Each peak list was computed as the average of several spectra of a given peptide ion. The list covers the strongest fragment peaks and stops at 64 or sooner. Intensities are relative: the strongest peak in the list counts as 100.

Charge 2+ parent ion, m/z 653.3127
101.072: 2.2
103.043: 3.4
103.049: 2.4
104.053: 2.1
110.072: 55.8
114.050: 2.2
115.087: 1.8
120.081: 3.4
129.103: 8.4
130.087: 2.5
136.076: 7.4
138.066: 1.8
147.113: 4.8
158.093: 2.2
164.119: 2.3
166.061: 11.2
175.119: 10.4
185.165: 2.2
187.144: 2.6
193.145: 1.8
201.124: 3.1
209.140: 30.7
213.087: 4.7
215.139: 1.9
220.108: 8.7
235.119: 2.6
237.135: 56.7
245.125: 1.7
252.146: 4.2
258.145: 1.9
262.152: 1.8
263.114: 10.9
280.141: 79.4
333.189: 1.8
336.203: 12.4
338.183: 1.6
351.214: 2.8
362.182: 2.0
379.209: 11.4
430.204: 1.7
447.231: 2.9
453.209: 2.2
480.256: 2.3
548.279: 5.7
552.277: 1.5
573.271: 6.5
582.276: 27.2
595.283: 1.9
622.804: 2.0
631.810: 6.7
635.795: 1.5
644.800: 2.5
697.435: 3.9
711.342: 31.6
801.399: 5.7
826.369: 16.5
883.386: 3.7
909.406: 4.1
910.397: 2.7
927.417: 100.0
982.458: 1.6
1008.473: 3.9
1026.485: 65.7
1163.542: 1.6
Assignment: (carb)-VHVTDYTNASR, 99%
Modified residues: carbamylation on the N-terminus
Chemical formula: C54H84N18O20
Calculated mass: 1304.6109 Da
Matched intensity: 82%
Protein: Glycerol kinase (glpK, P0A6F3)
Protein's organism: Escherichia coli
Residues the ladder does not order: none
What each peak is: 927.417 [y8+], 280.141 [b2+], 1026.485 [y9+], 237.135 [internal HV], 110.072 [immonium H], 711.342 [y6+], 209.140 [internal HV-CO], 582.276 [y10++], 826.369 [y7+], 379.209 [b3+], 175.119 [y1+], 136.076 [immonium Y], 573.271 [y10-H2O++], 548.279 [y5+], 252.146 [a2+], 909.406 [y8-H2O+], 1008.473 [y9-H2O+], 201.124 [internal VT], 447.231 [y4+], 351.214 [a3+], 910.397 [y8-NH3+], 644.800 [parent-NH3++], 480.256 [b4+], 453.209 [internal HVTD], 158.093 [y1-NH3+], 595.283 [b5+], 115.087 [a1+], 333.189 [y3+], 262.152 [y2+], 430.204 [b7++], 245.125 [y2-NH3+], 338.183 [internal HVT], 1163.542 [y10+]

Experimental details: The sample was obtained from Escherichia coli. The spectra were recorded with HCD fragmentation.